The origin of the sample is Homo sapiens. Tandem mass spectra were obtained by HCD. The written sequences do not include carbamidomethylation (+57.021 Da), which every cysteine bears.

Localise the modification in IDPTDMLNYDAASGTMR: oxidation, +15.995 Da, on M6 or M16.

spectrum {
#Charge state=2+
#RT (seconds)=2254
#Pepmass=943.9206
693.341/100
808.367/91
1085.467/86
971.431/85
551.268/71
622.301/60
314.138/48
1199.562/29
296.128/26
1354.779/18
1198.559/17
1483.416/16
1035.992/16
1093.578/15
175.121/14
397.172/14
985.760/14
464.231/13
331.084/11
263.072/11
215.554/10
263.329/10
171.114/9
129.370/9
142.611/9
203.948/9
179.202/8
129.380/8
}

The peptide is IDPTDM(ox)LNYDAASGTMR; the site is M6. When tested against y7 at 693.341, y8 at 808.367 and y10 at 1085.467, the placement at M6 holds and the placement at M16 does not.

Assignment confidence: 0.99
Peaks accounted for:
| m/z | ion |
|---|---|
| 175.121 | y1 |
| 263.072 | int DM(ox) |
| 296.128 | int DPT-H2O |
| 314.138 | int DPT |
| 464.231 | y4 |
| 551.268 | y5 |
| 622.301 | y6 |
| 693.341 | y7 |
| 808.367 | y8 |
| 971.431 | y9 |
| 1085.467 | y10 |
| 1198.559 | y11 |